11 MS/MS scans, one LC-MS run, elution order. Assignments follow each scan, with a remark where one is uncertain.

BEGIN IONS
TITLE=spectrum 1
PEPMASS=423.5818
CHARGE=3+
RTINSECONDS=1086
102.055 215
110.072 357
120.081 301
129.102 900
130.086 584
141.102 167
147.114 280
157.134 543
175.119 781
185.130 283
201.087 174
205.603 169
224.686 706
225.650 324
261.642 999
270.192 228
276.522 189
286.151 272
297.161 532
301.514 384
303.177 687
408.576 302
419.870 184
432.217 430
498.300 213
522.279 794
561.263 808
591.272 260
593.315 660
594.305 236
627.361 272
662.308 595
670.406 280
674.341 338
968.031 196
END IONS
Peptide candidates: not identified

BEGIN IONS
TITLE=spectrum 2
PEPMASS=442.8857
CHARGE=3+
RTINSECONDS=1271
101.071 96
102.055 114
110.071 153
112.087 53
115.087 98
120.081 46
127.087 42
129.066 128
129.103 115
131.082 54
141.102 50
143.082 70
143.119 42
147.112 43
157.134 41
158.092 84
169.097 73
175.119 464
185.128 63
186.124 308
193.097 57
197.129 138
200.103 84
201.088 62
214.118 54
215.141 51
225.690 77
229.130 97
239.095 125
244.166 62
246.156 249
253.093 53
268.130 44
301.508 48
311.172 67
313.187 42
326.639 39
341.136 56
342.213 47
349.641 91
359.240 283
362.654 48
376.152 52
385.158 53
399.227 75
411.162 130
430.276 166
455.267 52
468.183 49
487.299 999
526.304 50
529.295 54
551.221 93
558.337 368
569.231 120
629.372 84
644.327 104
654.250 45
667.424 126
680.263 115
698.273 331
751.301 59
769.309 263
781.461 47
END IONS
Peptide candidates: none found

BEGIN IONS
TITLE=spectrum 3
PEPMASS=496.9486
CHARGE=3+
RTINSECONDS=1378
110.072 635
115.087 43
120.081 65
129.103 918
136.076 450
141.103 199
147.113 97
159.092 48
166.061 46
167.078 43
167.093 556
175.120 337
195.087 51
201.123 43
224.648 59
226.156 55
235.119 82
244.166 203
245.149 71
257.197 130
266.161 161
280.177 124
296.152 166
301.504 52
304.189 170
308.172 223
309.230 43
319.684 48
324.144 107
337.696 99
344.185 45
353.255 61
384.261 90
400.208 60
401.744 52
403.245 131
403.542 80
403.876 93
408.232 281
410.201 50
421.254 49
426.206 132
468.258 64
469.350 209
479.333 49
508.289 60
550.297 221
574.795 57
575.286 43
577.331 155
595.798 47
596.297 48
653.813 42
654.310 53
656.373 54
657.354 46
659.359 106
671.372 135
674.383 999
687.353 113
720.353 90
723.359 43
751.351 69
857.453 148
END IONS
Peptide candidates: unknown

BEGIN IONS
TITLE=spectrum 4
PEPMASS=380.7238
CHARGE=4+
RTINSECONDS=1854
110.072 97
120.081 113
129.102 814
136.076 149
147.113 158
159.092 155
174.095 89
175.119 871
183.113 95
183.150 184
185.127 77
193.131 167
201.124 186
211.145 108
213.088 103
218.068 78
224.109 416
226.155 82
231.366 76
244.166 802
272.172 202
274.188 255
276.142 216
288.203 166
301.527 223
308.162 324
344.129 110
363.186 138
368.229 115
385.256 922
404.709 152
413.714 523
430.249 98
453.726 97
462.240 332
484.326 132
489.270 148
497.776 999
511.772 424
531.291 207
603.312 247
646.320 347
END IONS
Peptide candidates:
#1 TARPERDPVLPLR: 0.90
Error: +2.0 ppm
Backbone bonds with an ion: 6 of 12
What each peak is: 175.119 -> y1 | 288.203 -> y2 | 385.256 -> y3 | 193.131 -> y3 2+ | 413.714 -> b7 2+ | 276.142 -> b7 3+ | 462.240 -> b8 2+ | 511.772 -> b9 2+ | 368.229 -> y3-NH3 | 404.709 -> b7-H2O 2+ | 453.726 -> b8-NH3 2+

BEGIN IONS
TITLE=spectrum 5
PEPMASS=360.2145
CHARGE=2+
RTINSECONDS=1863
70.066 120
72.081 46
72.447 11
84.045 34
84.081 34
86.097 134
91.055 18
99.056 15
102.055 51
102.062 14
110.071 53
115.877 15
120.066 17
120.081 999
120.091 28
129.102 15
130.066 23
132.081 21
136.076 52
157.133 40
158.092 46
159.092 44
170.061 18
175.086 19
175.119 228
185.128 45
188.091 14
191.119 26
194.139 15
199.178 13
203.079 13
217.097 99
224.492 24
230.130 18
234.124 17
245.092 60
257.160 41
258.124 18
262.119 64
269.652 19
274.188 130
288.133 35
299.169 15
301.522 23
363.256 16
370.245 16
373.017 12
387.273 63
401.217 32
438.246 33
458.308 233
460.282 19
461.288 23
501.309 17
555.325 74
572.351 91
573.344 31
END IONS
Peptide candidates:
#1 GGFALVR: 0.40
#2 another sequence or form: 0.60
What each peak is: 175.119 -> y1 | 274.188 -> y2 | 387.273 -> y3 | 458.308 -> y4 | 262.119 -> b3 | 158.092 -> y1-NH3 | 257.160 -> y2-NH3 | 370.245 -> y3-NH3 | 234.124 -> a3 | 157.133 -> internal AL-CO | 185.128 -> internal AL | 72.081 -> imm(V) | 86.097 -> imm(L/I) | 120.081 -> imm(F)

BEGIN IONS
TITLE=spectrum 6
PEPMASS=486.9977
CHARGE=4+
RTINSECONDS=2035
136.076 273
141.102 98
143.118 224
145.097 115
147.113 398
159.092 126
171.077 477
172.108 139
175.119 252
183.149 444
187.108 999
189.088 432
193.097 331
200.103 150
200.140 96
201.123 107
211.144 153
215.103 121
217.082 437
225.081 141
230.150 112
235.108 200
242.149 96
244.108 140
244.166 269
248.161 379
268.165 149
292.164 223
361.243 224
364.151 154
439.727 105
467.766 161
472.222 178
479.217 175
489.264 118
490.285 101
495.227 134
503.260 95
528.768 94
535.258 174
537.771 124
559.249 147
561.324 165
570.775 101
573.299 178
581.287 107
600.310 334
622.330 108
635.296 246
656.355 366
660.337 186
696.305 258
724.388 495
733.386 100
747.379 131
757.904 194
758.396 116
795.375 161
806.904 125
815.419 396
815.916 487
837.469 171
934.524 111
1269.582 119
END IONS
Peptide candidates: unidentified

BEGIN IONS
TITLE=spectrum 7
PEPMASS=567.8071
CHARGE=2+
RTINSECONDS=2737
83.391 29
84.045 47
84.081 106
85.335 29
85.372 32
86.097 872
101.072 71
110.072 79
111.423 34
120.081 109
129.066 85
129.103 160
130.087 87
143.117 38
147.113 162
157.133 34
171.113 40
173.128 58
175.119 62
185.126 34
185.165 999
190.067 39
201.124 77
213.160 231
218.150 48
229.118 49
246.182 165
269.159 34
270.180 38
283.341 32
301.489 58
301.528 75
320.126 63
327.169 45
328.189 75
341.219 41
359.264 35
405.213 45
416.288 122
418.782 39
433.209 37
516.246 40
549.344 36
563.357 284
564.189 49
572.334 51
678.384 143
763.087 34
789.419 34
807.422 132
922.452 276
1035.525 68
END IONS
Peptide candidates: none found

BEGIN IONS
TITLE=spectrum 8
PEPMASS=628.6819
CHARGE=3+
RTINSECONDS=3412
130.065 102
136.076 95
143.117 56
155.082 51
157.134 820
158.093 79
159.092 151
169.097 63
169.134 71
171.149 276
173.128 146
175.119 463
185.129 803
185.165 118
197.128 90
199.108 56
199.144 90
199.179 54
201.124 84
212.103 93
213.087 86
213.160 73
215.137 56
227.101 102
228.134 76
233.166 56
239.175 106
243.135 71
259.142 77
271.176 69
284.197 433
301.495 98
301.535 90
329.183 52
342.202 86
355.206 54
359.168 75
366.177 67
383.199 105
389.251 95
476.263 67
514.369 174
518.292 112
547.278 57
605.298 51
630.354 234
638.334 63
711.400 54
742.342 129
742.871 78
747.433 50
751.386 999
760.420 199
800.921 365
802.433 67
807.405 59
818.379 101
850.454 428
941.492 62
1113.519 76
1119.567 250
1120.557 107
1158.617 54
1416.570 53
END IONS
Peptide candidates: not identified

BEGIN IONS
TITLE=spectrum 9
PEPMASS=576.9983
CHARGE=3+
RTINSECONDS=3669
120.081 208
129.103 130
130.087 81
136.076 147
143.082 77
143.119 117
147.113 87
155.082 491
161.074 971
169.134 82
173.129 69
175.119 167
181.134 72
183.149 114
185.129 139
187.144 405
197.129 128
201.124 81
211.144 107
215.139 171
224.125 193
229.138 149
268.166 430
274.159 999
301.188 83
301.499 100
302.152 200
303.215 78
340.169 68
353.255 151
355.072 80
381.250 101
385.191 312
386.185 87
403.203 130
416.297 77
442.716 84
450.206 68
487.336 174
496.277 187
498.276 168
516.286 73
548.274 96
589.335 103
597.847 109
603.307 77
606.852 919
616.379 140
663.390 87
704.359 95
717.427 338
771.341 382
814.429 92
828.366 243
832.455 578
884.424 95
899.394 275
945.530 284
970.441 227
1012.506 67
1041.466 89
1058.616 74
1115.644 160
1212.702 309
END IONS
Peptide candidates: no reliable match

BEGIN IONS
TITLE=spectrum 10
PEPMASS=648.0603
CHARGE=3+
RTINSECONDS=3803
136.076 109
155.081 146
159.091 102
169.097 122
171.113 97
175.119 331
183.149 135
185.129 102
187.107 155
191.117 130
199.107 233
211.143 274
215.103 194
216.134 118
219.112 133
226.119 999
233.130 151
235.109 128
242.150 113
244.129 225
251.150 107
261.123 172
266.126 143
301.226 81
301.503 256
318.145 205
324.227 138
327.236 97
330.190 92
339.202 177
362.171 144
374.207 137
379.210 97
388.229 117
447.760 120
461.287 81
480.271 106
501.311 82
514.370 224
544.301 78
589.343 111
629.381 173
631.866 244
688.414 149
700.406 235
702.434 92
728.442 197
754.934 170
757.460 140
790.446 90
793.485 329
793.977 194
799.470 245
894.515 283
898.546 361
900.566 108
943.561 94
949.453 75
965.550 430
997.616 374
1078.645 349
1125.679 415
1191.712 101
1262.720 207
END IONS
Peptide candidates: unidentified
Seems to contain ions of: VDFAGPYLLAHQDLLIR [z=3] - 175.119 -> y1 | 215.103 -> b2 | 362.171 -> b3 | 514.370 -> y4 | 757.460 -> y6 | 894.515 -> y7 | 965.550 -> y8

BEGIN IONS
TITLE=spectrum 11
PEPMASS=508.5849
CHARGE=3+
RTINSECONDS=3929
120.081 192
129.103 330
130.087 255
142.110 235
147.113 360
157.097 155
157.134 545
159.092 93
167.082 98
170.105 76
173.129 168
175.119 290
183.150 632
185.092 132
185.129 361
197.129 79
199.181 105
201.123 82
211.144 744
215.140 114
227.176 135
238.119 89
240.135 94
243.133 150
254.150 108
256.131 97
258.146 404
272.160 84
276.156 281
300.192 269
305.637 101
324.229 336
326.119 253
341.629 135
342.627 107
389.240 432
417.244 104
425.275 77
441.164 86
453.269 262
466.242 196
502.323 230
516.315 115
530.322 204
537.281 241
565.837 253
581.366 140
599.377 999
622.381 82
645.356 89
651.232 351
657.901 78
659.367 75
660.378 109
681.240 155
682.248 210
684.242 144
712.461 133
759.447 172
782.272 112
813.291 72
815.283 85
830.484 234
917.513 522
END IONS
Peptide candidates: not identified

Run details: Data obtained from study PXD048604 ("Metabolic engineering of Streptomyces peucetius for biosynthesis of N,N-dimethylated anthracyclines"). Sample: Streptomyces peucetius subsp. caesius. The protein sample was treated with trypsin for digestion. Setup: Q Exactive HF, HCD.